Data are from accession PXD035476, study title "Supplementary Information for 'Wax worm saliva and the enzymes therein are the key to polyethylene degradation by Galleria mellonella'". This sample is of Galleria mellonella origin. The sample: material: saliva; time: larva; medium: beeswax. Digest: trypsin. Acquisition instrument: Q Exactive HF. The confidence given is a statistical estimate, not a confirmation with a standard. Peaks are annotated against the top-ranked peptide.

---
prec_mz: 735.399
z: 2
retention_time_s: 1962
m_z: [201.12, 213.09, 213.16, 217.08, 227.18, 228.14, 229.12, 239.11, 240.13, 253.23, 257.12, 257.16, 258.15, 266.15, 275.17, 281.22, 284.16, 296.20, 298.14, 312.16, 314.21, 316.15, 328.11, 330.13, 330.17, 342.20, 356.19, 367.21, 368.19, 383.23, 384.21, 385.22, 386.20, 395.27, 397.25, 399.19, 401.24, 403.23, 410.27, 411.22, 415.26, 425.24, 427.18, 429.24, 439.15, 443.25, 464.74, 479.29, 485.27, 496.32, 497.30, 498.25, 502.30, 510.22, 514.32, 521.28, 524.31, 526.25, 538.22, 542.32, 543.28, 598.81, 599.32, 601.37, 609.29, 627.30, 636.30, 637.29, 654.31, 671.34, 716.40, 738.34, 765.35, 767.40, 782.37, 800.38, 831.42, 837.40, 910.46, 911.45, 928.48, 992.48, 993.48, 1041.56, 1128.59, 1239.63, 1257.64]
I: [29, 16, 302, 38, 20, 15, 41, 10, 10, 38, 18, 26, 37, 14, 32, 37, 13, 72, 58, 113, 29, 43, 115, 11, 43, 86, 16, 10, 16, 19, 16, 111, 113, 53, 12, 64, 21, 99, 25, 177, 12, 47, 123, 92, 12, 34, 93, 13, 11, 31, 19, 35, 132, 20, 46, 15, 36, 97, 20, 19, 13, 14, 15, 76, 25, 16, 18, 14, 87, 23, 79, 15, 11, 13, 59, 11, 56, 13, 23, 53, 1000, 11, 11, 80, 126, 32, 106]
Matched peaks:
201.12: internal SL
213.09: internal PD
213.16: b2
217.08: internal ES
228.14: internal VQ
229.12: internal VE
257.12: internal QQ
257.16: y2-18
258.15: y2-17
275.17: y2
298.14: internal VES-18
312.16: internal ESL-18
314.21: a3
316.15: internal VES
328.11: internal PDD
330.13: internal DDV
330.17: internal ESL
342.20: b3
356.19: internal VQQ
385.22: y3-18
386.20: y3-17
401.24: a4
403.23: y3
411.22: b4-18
427.18: internal PDDV
429.24: b4
464.74: y8^2
485.27: y4-17
502.30: y4
514.32: a5
521.28: y9^2
524.31: b5-18
526.25: internal PDDVV
542.32: b5
601.37: y5
654.31: internal PDDVVQ
716.40: y6
831.42: y7
911.45: y8-17
928.48: y8
1041.56: y9
1128.59: y10
1239.63: y11-18
1257.64: y11
Best match: LVESLPDDVVQQK
Conf.: confident, 99%
Mods: none | Elemental formula: C64H108N16O23 | Backbone bonds with an ion: 10 of 12 | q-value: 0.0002 | Species: Galleria mellonella | Order not shown by the fragments: L1-V2, Q12-K13